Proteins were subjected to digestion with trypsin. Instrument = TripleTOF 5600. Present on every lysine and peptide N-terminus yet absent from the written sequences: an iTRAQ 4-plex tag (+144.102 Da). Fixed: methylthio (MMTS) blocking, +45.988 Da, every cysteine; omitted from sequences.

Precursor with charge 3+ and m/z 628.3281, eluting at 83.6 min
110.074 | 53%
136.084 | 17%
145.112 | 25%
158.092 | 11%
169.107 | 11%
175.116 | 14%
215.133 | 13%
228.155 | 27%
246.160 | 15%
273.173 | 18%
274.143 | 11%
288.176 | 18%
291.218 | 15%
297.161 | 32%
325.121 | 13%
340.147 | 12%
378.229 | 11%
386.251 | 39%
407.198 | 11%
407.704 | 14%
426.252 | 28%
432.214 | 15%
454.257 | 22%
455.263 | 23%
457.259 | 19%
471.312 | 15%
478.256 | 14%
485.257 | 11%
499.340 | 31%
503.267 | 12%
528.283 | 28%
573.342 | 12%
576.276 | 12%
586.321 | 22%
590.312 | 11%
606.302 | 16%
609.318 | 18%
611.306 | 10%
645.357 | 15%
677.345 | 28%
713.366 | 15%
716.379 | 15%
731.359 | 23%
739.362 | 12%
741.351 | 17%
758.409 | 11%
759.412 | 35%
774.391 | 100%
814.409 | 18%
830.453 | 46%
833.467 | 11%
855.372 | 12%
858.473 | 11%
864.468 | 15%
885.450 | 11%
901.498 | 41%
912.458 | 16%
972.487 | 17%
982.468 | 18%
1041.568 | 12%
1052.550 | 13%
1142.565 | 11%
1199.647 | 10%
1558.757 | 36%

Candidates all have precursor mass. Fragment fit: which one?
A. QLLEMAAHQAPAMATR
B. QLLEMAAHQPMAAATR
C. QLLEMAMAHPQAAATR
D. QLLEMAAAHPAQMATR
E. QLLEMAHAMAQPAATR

D, i.e. QLLEMAAAHPAQMATR. Per candidate, the matched b and y ions number 7 for A, 7 for B, 6 for C, 10 for D and 6 for E.

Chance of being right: 99%
Peak annotations: 110.074 is immonium H, 158.092 is y1-NH3, 175.116 is y1, 273.173 is b1, 386.251 is b2, 499.340 is b3, 606.302 is y5, 677.345 is y6, 759.412 is b5, 774.391 is y7, 830.453 is b6, 901.498 is b7